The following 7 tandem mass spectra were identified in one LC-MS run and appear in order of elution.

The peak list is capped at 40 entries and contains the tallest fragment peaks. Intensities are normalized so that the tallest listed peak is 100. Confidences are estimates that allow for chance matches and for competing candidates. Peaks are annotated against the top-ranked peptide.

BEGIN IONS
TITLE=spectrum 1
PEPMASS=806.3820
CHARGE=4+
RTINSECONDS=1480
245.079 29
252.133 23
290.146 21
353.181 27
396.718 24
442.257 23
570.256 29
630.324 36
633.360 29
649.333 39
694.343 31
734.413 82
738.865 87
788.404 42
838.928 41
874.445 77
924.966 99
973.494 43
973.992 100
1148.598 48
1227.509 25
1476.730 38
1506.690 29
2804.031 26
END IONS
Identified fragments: y18^2 13C (973.992), y17^2 (924.966), y13^2 (738.865), y6 (734.413), y16^2 (874.445), y10 (1148.598), y18^2 (973.494), y14^2 (788.404), y15^2 (838.928), y18^3 (649.333), y13 (1476.730), y12-18^2 (694.343), internal DE (245.079), y2 (290.146)
Shortlist:
1. TTDEGAKNNEESPTATVAEQGEDITSKKDR picked at isotope +1 - fairly confident
Modified residues: none | Molecular formula: C129H213N39O57 | Cleavages seen: 9 of 29 | Stretches of unproven order: T1-S12, A18-Q20, G21-I24, T25-K28, D29-R30

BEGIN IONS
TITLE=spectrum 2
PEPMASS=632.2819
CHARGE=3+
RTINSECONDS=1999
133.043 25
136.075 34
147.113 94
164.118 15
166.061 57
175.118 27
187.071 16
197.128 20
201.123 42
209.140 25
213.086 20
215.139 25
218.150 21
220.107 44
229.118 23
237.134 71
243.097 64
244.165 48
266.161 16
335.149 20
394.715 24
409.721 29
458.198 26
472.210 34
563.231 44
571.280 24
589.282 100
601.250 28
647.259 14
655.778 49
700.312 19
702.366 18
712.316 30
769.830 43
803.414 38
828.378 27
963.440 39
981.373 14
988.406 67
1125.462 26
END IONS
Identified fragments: y7 (988.406), y10^2 (655.778), y8^2 (563.231), y12^2 (769.830), b12^2 (712.316), y4 (601.250), y1 (175.118), y6 (828.378), y8 (1125.462), Imm-C(cam) (133.043), y2 (335.149), y5 (700.312), y10-17^2 (647.259)
Shortlist:
1. [Carbamyl]-AELDIGQHC[Carbamidomethyl]QVEHC[Carbamidomethyl]R - confident
Modified residues: carbamylation on the N-terminus, carbamidomethylation on C9 and carbamidomethylation on C14 | Molecular formula: C75H119N27O27S2 | Cleavages seen: 10 of 14 | Stretches of unproven order: A1-L3, D4-I5, G6-Q7

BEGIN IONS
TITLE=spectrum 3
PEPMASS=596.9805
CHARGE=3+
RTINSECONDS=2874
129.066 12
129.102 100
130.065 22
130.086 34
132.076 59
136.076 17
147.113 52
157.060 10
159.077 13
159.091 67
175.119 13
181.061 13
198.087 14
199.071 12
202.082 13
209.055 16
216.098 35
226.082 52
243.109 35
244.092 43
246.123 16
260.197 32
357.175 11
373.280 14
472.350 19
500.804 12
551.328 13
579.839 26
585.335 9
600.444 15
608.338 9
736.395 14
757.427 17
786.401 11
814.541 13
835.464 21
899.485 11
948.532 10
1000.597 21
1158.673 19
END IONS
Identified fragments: y1-18 (129.102), Imm-W (159.091), b2-17 (226.082), y1 (147.113), internal GTG (216.098), b2 (243.109), y1-17 (130.086), y2 (260.197), y11^2 (579.839), y9 (1000.597), y11 (1158.673), y4 (472.350), y5 (600.444), internal GTG-18 (198.087), y3 (373.280), y10^2 (551.328), internal NS (202.082), y7 (814.541), internal GT (159.077), y9^2 (500.804)
Shortlist:
1. NQNSWGTGEDVKVILK picked at isotope +1 - fairly confident
Modified residues: none | Molecular formula: C78H126N22O26 | Cleavages seen: 10 of 15 | Stretches of unproven order: N1-Q2, N3-W5, G8-E9, D10-V11

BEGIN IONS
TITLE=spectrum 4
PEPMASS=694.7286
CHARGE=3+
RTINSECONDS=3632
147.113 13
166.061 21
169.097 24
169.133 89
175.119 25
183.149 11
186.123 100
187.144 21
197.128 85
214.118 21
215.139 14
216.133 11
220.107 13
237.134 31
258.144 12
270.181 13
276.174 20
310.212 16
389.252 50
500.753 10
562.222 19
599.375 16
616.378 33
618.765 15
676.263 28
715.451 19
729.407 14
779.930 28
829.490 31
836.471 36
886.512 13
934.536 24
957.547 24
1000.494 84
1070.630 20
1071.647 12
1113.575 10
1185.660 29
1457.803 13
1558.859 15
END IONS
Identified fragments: a2 (186.123), internal VP-28 (169.133), internal VP (197.128), y3 (389.252), y15^2 (836.471), y5 (616.378), y7 (829.490), y10 (1185.660), y14^2 (779.930), y1 (175.119), y8 (957.547), y17^2 (934.536), b2 (214.118), internal IT-28 (187.144), y9 (1070.630), y6 (715.451), internal PVI (310.212), y14 (1558.859), internal IT (215.139), y13^2 (729.407), y13 (1457.803), internal SK (216.133)
Shortlist:
1. NVPVITGSKDLQNVNITLR picked at isotope +1 - fairly confident
Modified residues: none | Molecular formula: C90H157N27O29 | Cleavages seen: 12 of 18 | Stretches of unproven order: N1-V2, P3-V4, G7-K9, N15-I16, T17-L18

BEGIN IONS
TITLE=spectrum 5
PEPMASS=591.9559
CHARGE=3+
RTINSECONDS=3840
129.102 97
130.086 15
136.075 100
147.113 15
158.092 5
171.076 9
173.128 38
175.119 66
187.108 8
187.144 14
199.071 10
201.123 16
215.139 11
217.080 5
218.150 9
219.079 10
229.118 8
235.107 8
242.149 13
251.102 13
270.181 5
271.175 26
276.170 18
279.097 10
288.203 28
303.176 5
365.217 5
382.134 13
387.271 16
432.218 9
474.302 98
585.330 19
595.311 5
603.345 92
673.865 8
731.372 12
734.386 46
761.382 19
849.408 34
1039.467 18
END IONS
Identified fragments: Imm-Y (136.075), y4 (474.302), y5 (603.345), y1 (175.119), y6 (734.386), y7 (849.408), y2 (288.203), y2-17 (271.175), y5-18 (585.330), b6 (761.382), b2 (276.170), b8 (1039.467), y3 (387.271), internal LQ (242.149), internal DY-28 (251.102), internal DY (279.097), internal ES-18 (199.071), internal SV (187.108), internal ES (217.080), y1-17 (158.092)
Shortlist:
1. FKLQEDYDMESVLR picked at isotope +1 - fairly confident
Modified residues: none | Molecular formula: C78H121N19O26S | Cleavages seen: 9 of 13 | Stretches of unproven order: F1-K2, L3-D6

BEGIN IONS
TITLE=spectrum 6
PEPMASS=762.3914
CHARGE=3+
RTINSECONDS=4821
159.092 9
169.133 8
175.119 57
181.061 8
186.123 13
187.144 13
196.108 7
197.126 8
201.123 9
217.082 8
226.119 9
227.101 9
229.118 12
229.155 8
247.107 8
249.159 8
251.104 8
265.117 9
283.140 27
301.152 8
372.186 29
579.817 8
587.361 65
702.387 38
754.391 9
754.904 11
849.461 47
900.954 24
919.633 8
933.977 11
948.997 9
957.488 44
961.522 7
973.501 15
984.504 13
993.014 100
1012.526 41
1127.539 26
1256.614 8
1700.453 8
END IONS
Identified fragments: y16^2 (993.014), y5 (587.361), y1 (175.119), y7 (849.461), y15^2 (957.488), y8 (1012.526), y6 (702.387), b4 (372.186), b3-18 (283.140), y9 (1127.539), y14^2 (900.954), y16-17^2 (984.504), internal GK (186.123), b11-17 (1256.614), b10^2 (579.817), b3 (301.152)
Shortlist:
1. DGKALERFLQDYFDGNLKR - confident
Modified residues: none | Molecular formula: C102H157N29O31 | Cleavages seen: 9 of 18 | Stretches of unproven order: D1-K3, E6-Q10, G15-K18

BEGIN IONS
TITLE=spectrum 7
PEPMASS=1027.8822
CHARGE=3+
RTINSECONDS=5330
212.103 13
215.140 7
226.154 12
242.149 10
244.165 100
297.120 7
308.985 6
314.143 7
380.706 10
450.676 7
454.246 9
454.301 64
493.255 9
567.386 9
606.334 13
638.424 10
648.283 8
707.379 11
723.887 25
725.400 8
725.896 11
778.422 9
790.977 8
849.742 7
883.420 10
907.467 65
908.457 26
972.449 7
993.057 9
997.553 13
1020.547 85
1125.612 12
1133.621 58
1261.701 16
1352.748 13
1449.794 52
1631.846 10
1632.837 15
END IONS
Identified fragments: y2 (244.165), b10 (1020.547), b9 (907.467), y4 (454.301), b11 (1133.621), y13 (1449.794), b14^2 (723.887), b16 13C (1632.837), b6 (606.334), internal NP (212.103), y9 (997.553), y12 (1352.748), y10 (1125.612), y2-18 (226.154), y13^2 13C (725.896), b7 (707.379), y6 (638.424), b16 (1631.846), internal LQ (242.149), b8-18^2 (380.706), b5 (493.255), b8 (778.422), y5 (567.386), y13^2 (725.400), internal LT (215.140), internal QQG (314.143)
Shortlist:
1. HGLANLTAELLQQGANPNLQTEEALPLPK picked at isotope +1 - fairly confident
2. HGLANLTAELLQQGAN[Deamidated]PNLQTEEALPLPK - doubtful
Modified residues: none | Molecular formula: C135H222N38O44 | Cleavages seen: 16 of 28 | Stretches of unproven order: H1-N5, Q12-G14, A15-N16, N18-L19, T21-E23, P26-L27, P28-K29

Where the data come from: This one is from Homo sapiens. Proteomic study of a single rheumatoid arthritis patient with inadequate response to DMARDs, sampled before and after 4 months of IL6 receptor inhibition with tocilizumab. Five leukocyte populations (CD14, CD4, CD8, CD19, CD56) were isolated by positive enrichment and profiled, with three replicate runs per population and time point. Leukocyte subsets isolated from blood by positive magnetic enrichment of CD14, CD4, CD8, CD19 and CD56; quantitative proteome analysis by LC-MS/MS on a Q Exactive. Conditions of this sample: clinical group: rheumatoid arthritis; material: CD4+ T cells; method: LC-MS/MS Q Exactive. Digestion enzyme: trypsin. For these spectra the fragmentation method was HCD.